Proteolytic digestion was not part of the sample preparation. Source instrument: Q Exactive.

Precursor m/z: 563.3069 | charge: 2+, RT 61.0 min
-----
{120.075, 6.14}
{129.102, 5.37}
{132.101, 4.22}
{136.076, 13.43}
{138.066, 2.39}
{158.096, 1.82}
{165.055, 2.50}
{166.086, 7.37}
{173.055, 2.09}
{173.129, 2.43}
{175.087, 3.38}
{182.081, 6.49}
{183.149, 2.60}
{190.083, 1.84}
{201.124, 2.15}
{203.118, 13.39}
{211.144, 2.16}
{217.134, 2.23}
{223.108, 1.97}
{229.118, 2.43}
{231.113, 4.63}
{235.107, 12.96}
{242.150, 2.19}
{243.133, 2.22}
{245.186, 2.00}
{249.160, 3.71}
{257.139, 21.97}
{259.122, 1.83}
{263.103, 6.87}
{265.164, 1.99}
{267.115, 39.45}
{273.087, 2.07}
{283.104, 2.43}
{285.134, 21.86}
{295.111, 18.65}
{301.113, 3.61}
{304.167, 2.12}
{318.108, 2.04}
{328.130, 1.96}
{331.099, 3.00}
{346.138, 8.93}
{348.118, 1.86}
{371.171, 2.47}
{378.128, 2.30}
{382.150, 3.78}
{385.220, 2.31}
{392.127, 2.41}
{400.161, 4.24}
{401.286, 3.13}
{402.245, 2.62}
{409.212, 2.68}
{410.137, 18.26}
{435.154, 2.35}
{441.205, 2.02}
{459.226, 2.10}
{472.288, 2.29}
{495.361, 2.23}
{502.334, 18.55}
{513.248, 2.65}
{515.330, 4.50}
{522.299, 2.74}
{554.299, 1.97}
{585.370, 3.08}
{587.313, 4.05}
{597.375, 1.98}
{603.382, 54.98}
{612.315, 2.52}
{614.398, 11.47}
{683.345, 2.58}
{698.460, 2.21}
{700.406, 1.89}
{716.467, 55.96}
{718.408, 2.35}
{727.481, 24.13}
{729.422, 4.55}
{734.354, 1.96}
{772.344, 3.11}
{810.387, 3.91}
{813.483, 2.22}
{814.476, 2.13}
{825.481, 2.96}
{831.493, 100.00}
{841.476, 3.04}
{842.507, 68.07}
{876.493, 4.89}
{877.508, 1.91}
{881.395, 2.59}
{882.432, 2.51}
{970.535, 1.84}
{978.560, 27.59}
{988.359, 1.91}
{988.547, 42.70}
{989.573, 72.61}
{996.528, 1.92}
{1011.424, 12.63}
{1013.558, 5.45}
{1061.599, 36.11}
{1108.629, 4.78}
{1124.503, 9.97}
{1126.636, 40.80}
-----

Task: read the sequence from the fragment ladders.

Charge 2+ and m/z 563.3069 put the neutral mass of the precursor at 1124.599 Da.

y ladder, starting at 19.018 for water plus a proton, read from the C-terminus:
y1 132.101: +113.083 = L/I
y2 245.186: +113.085 = L/I
y3 401.286: +156.100 = R
y4 502.334: +101.048 = T
y5 603.382: +101.048 = T
y6 716.467: +113.085 = L/I
y7 831.493: +115.026 = D
y8 978.560: +147.067 = F
Mass difference, last y ion to MH+: 147.05 = M(+15.99)

The b series goes from the N-terminus, and its starting value is a proton (1.007):
b2 295.111: +294.104 = possibly F + M(+15.99), or M + Y
b3 410.137: +115.026 = D

The peptide that matches is M(+15.99)FDLTTRLI, with a calculated mass of 1124.590 Da. Telling L from I takes more than these masses.

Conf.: secure
Fragment annotation:
| m/z | ion |
|---|---|
| 132.101 | y1+ |
| 245.186 | y2+ |
| 401.286 | y3+ |
| 502.334 | y4+ |
| 603.382 | y5+ |
| 716.467 | y6+ |
| 831.493 | y7+ |
| 978.560 | y8+ |
| 295.111 | b2+ |
| 410.137 | b3+ |
| 585.370 | y5-H2O+ |
| 698.460 | y6-H2O+ |
| 813.483 | y7-H2O+ |
| 231.113 | b2-CH4SO+ |
| 346.138 | b3-CH4SO+ |
| 392.127 | b3-H2O+ |
| 459.226 | b4-CH4SO+ |
| 267.115 | a2+ |
| 554.299 | parent-H2O++ |
| 472.288 | internal-LTTR |
Further peaks fit a co-eluting peptide: HFDIVIRNL, 2+, precursor 563.83. Ions: b2+ 285.134, b3+ 400.161, y3+ 402.245, b4+ 513.248, y4+ 515.330, b5+ 612.315, y5+ 614.398, y6+ 727.481, y7+ 842.507, y8+ 989.573